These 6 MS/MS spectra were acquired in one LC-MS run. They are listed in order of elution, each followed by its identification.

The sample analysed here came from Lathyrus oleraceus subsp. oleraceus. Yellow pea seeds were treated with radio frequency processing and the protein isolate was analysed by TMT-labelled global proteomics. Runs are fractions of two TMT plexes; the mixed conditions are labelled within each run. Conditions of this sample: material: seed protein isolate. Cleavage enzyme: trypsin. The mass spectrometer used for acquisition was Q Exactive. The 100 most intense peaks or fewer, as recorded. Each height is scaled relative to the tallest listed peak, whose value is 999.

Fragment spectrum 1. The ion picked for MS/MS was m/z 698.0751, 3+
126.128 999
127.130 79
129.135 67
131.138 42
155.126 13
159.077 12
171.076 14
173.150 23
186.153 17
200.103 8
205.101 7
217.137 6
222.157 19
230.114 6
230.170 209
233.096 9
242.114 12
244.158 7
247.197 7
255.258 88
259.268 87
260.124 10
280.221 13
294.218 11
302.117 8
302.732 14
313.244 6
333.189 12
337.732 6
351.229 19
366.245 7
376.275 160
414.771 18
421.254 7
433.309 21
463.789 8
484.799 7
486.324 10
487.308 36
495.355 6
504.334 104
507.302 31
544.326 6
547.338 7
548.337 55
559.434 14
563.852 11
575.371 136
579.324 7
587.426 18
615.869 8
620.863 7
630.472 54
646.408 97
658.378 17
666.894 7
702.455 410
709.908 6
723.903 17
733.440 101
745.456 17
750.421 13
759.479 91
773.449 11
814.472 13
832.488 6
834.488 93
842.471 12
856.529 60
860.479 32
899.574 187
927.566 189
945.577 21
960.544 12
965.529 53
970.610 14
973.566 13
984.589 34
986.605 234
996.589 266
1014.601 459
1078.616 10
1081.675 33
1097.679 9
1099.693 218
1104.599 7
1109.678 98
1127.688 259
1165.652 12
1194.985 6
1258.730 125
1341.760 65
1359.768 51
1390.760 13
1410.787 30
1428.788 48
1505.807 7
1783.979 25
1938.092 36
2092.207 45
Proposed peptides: {"(tmt)-K(tmt)DGPASLMTSAAQK(tmt)": "99%"}
Modifications: a TMT 6/10/11-plex tag on the N-terminus, a TMT 6/10/11-plex tag on K1 and a TMT 6/10/11-plex tag on K14; Monoisotopic mass: 2091.1967 Da; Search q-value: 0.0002; Residues the ladder does not order: none
What each peak is:
y1: 376.275
y2: 504.334
y3: 575.371
y4: 646.408
y5: 733.440
y6: 834.488
y7: 965.529
y8: 1078.616
y9: 1165.652
y12: 1390.760
b1: 587.426
b1(2+): 294.218
b2: 702.455
b3: 759.479
b4: 856.529
b5: 927.566
b6: 1014.601
b7: 1127.688
b8: 1258.730
b9: 1359.768
b10(2+): 723.903
y2-H2O: 486.324
y2-NH3: 487.308
y2-NH3(2+): 244.158
b6-H2O: 996.589
b7-H2O: 1109.678
b8-H2O(2+): 620.863
b9-H2O: 1341.760
b10-H2O: 1428.788
b11-H2O(2+): 750.421
a1: 559.434
a5: 899.574
a6: 986.605
a7: 1099.693
precursor: 2092.207
internal-AS: 159.077
internal-AQ: 200.103
internal-MT-CO: 205.101
internal-SAA: 230.114
internal-MT: 233.096
internal-TSA-H2O: 242.114
internal-TSA: 260.124
whole tag: 230.170
reporter ion: 126.128
reporter ion: 127.130
reporter ion: 129.135
reporter ion: 131.138

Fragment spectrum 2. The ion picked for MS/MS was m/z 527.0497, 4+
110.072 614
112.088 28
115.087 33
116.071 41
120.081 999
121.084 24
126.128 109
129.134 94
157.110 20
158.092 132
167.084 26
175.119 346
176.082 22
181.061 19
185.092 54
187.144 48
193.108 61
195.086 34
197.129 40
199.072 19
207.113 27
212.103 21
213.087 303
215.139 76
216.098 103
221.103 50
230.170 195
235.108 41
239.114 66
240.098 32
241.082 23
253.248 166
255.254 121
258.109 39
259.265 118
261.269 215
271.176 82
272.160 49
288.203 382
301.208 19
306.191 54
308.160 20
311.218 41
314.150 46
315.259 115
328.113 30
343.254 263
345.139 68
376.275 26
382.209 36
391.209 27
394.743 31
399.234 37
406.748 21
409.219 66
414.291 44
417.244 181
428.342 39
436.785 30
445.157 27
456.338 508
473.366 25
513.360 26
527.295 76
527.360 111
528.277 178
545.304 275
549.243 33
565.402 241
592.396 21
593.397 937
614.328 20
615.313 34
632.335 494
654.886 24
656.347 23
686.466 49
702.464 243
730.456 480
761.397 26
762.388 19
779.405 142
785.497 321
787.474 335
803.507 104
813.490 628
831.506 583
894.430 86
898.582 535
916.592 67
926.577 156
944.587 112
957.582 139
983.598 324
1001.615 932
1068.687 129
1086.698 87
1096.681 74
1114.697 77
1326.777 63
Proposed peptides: {"(tmt)-ILHHTIGLPDFSQELR": "99%"}
Modifications: a TMT 6/10/11-plex tag on the N-terminus; Monoisotopic mass: 2104.1632 Da; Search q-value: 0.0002; Residues the ladder does not order: none
What each peak is:
y1: 175.119
y2: 288.203
y3: 417.244
y4: 545.304
y5: 632.335
y6: 779.405
y7: 894.430
b1: 343.254
b2: 456.338
b3: 593.397
b4: 730.456
b5: 831.506
b6: 944.587
b7: 1001.615
b8: 1114.697
b10: 1326.777
y1-H2O: 157.110
y1-NH3: 158.092
y2-NH3: 271.176
y3-H2O: 399.234
y4-H2O: 527.295
y5-H2O: 614.328
y5-NH3: 615.313
y5-NH3(2+): 308.160
y6-H2O: 761.397
b5-H2O: 813.490
b6-H2O: 926.577
b7-H2O: 983.598
b8-H2O: 1096.681
b10-H2O(2+): 654.886
a1: 315.259
a2: 428.342
a3: 565.402
a4: 702.464
a5: 803.507
a6: 916.592
a8: 1086.698
internal-PD-CO: 185.092
internal-TI-CO: 187.144
internal-TI-H2O: 197.129
internal-FS-CO: 207.113
internal-PD: 213.087
internal-TI: 215.139
internal-SQ: 216.098
internal-HT-H2O: 221.103
internal-FS: 235.108
internal-HT: 239.114
internal-QE-H2O: 240.098
internal-QE: 258.109
internal-TIG: 272.160
internal-SQE: 345.139
internal-HTIG: 409.219
imm H: 110.072
imm R-NH3: 112.088
imm F: 120.081
whole tag: 230.170
reporter ion: 126.128
reporter ion: 129.134
imm F+i: 121.084

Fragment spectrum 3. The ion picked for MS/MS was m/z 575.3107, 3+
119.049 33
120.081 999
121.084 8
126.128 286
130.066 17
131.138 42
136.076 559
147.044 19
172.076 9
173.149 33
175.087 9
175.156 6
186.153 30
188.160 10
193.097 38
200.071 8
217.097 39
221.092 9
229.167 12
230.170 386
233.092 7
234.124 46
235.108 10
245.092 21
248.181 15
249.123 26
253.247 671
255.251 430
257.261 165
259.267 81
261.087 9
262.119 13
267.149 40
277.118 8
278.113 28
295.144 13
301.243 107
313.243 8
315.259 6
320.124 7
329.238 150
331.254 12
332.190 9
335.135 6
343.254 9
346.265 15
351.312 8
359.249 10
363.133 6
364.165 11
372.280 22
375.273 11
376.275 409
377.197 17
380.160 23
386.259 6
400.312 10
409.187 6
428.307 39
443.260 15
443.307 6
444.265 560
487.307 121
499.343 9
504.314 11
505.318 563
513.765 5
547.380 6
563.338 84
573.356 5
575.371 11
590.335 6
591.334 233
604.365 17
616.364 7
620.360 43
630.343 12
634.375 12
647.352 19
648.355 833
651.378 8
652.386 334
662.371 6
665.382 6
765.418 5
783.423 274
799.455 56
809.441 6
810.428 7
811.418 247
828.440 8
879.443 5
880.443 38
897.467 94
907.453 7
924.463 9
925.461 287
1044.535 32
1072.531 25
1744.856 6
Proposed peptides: {"(tmt)-VDFGYNFFEK(tmt)": "99%"}
Modifications: a TMT 6/10/11-plex tag on the N-terminus and a TMT 6/10/11-plex tag on K10; Monoisotopic mass: 1722.9023 Da; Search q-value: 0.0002; Taxon: Pisum sativum; Residues the ladder does not order: none
What each peak is:
y1: 376.275
y2: 505.318
y3: 652.386
y4: 799.455
b1: 329.238
b2: 444.265
b3: 591.334
b4: 648.355
b5: 811.418
b6: 925.461
b7: 1072.531
y1-NH3: 359.249
y2-H2O: 487.307
y3-H2O: 634.375
b4-H2O: 630.343
b6-H2O: 907.453
a1: 301.243
a3: 563.338
a4: 620.360
a5: 783.423
a6: 897.467
a7: 1044.535
internal-GY-CO: 193.097
internal-GY: 221.092
internal-NF-CO: 234.124
internal-FE-CO: 249.123
internal-NF: 262.119
internal-FF-CO: 267.149
internal-FE: 277.118
internal-YN: 278.113
internal-FF: 295.144
internal-DFG: 320.124
internal-GYN: 335.135
internal-NFF: 409.187
imm F: 120.081
imm Y: 136.076
whole tag: 230.170
reporter ion: 126.128
reporter ion: 131.138
imm F+i: 121.084

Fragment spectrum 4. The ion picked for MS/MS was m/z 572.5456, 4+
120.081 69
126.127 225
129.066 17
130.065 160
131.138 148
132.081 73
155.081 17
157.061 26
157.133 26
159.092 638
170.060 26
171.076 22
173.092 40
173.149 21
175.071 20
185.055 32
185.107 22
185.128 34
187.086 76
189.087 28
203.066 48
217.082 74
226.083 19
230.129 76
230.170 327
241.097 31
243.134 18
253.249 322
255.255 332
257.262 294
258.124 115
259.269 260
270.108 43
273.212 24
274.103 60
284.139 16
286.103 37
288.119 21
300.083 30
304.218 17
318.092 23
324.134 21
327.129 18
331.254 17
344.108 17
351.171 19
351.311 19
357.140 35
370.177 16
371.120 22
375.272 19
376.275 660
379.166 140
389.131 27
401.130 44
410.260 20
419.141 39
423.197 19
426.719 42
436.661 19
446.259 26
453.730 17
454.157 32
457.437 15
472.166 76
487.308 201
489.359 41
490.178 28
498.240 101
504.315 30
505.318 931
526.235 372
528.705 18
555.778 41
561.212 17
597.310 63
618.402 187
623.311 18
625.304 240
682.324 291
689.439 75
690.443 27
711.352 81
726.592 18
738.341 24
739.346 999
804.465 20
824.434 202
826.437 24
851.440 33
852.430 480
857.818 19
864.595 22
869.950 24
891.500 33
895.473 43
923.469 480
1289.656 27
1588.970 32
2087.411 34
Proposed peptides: {"[+229.1629]-C[+45.9877]FVGGLAWATDSDALEK[+229.1629]": "90%"}
Taxon: Pisum sativum
What each peak is:
y1: 376.275
y2: 505.318
y3: 618.402
y4: 689.439
y5: 804.465
y6: 891.500
b1: 379.166
b2: 526.235
b3: 625.304
b4: 682.324
b5: 739.346
b6: 852.430
b7: 923.469
y2-H2O: 487.308
a1: 351.171
a2: 498.240
a3: 597.310
a5: 711.352
a6: 824.434
a7: 895.473
internal-AT-H2O: 155.081
internal-LA-CO: 157.133
internal-AT: 173.092
internal-DS-CO: 175.071
internal-DS-H2O: 185.055
internal-LA: 185.128
internal-TD-CO: 189.087
internal-DS: 203.066
internal-TD: 217.082
internal-AW-CO: 230.129
internal-LE: 243.134
internal-AW: 258.124
internal-ATD-H2O: 270.108
internal-SDA: 274.103
internal-ATD: 288.119
internal-DSD-H2O: 300.083
internal-DSD: 318.092
internal-DSDA: 389.131
internal-TDSD: 419.141
imm F: 120.081
imm W: 159.092
whole tag: 230.170
reporter ion: 126.127
reporter ion: 131.138
y4+i: 690.443

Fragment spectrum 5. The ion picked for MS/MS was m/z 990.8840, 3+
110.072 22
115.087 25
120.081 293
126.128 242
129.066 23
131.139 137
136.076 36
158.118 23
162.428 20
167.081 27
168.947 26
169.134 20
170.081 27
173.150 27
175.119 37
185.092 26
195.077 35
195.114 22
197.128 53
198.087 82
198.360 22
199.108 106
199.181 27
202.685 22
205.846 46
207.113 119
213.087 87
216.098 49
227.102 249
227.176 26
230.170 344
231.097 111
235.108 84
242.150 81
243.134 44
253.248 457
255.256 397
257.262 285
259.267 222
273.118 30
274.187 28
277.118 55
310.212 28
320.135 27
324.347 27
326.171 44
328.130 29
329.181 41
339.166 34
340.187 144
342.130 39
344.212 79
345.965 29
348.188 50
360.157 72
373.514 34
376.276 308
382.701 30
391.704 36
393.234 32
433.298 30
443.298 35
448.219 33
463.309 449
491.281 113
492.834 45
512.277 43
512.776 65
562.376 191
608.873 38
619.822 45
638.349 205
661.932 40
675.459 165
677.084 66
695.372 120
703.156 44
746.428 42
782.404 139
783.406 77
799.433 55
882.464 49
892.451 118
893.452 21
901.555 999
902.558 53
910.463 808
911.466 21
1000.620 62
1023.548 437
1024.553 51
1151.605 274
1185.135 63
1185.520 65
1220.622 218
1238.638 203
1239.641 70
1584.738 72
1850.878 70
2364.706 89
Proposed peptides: {"(tmt)-NFFGSQIQSFETELLVPELVSK(tmt)": "99%"}
Modifications: a TMT 6/10/11-plex tag on the N-terminus and a TMT 6/10/11-plex tag on K22; Monoisotopic mass: 2969.6156 Da; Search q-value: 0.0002; Taxon: Pisum sativum; Residues the ladder does not order: F10-L15, P17-E18
What each peak is:
y1: 376.276
y2: 463.309
y3: 562.376
y4: 675.459
y6: 901.555
y7: 1000.620
b1: 344.212
b2: 491.281
b3: 638.349
b4: 695.372
b5: 782.404
b6: 910.463
b7: 1023.548
b8: 1151.605
b9: 1238.638
b6-H2O: 892.451
b9-H2O: 1220.622
a6: 882.464
internal-VP-CO: 169.134
internal-VP: 197.128
internal-SQ-H2O: 198.087
internal-PE-CO: 199.108
internal-LL-CO: 199.181
internal-SF-CO: 207.113
internal-ET-H2O: 213.087
internal-SQ: 216.098
internal-PE: 227.102
internal-LL: 227.176
internal-ET: 231.097
internal-SF: 235.108
internal-QI: 242.150
internal-EL: 243.134
internal-GSQ: 273.118
internal-FE: 277.118
internal-LVP: 310.212
internal-VPE: 326.171
internal-SQI: 329.181
internal-PEL: 340.187
imm F: 120.081
whole tag: 230.170
reporter ion: 126.128
reporter ion: 131.139
b5+i: 783.406
b6-H2O+i: 893.452
y6+i: 902.558
b6+i: 911.466
b7+i: 1024.553
b9+i: 1239.641

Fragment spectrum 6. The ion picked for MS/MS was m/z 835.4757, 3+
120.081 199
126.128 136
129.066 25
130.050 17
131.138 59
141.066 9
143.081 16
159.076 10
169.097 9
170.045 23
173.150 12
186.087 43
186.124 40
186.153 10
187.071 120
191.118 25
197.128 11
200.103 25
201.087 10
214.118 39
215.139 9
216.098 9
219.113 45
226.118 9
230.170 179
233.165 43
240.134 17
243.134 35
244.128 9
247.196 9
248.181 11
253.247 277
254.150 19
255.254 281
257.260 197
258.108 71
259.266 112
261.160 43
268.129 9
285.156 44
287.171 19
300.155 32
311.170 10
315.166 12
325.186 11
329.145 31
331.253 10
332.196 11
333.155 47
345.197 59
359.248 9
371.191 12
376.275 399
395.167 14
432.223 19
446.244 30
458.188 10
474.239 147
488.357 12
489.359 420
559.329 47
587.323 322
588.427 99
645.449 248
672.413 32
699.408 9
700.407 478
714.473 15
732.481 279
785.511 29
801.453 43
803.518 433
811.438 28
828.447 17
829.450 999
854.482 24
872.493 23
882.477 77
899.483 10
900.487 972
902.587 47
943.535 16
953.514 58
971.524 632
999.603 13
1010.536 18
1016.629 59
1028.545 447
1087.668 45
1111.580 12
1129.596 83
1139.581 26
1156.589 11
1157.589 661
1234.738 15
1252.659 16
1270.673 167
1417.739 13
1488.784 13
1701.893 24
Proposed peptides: {"(tmt)-DELLEAAGELFANVASGVLK(tmt)": "99%"}
Modifications: a TMT 6/10/11-plex tag on the N-terminus and a TMT 6/10/11-plex tag on K20; Monoisotopic mass: 2503.3940 Da; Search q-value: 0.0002; Taxon: Pisum sativum; Residues the ladder does not order: none
What each peak is:
y1: 376.275
y2: 489.359
y3: 588.427
y4: 645.449
y5: 732.481
y6: 803.518
y7: 902.587
y8: 1016.629
y9: 1087.668
y10: 1234.738
b1: 345.197
b2: 474.239
b3: 587.323
b4: 700.407
b5: 829.450
b6: 900.487
b7: 971.524
b8: 1028.545
b9: 1157.589
b10: 1270.673
b11: 1417.739
b12: 1488.784
b14: 1701.893
y1-NH3: 359.248
y5-H2O: 714.473
y6-H2O: 785.511
y8-NH3: 999.603
b5-H2O: 811.438
b6-H2O: 882.477
b7-H2O: 953.514
b8-H2O: 1010.536
b9-H2O: 1139.581
b10-H2O: 1252.659
a2: 446.244
a3: 559.329
a4: 672.413
a5: 801.453
a6: 872.493
a7: 943.535
a9: 1129.596
internal-AG: 129.066
internal-AS-H2O: 141.066
internal-AA: 143.081
internal-AS: 159.076
internal-AN: 186.087
internal-NV-CO: 186.124
internal-GE: 187.071
internal-FA-CO: 191.118
internal-AAG: 200.103
internal-EA: 201.087
internal-NV: 214.118
internal-EL-CO: 215.139
internal-ASG: 216.098
internal-FA: 219.113
internal-SGV-H2O: 226.118
internal-LF-CO: 233.165
internal-EL: 243.134
internal-SGV: 244.128
internal-AGE: 258.108
internal-LF: 261.160
internal-ANV: 285.156
internal-GEL: 300.155
internal-VASG: 315.166
internal-EAAG: 329.145
internal-LFA: 332.196
internal-FAN: 333.155
internal-AGEL: 371.191
internal-FANV: 432.223
imm F: 120.081
whole tag: 230.170
reporter ion: 126.128
reporter ion: 131.138